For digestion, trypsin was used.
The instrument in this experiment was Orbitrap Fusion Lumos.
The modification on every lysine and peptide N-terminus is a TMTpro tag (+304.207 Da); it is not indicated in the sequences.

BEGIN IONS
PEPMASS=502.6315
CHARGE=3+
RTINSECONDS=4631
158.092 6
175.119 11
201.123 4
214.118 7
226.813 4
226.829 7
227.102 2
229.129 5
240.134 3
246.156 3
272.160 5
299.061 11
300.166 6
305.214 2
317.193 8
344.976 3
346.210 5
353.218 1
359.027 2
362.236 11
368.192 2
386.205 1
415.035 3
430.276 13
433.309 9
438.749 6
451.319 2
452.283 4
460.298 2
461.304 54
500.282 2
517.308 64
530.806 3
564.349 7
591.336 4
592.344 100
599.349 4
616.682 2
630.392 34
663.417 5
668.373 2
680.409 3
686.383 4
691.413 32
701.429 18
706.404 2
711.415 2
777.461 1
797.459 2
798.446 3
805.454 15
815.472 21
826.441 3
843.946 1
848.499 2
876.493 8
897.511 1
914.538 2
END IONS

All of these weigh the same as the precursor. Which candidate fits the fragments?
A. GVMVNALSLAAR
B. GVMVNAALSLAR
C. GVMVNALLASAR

Candidate A. b and y ions with a match: 15 for A, 12 for B and 13 for C.

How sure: 0.99
Identified fragments:
y1-17 158.09
y1 175.12
internal LS 201.12
internal VN 214.12
y2-17 229.13
y2 246.16
internal ALS 272.16
y3-17 300.17
cleaved tag 305.21
y3 317.19
b1 362.24
internal NALS 386.21
y4 430.28
a2 433.31
b2 461.30
y5-17 500.28
y5 517.31
a3 564.35
b3 592.34
y6 630.39
a4 663.42
b4 691.41
y7 701.43
a5 777.46
y8-18 797.46
y8-17 798.45
b5 805.45
y8 815.47
a6 848.50
b6 876.49
y9-17 897.51
y9 914.54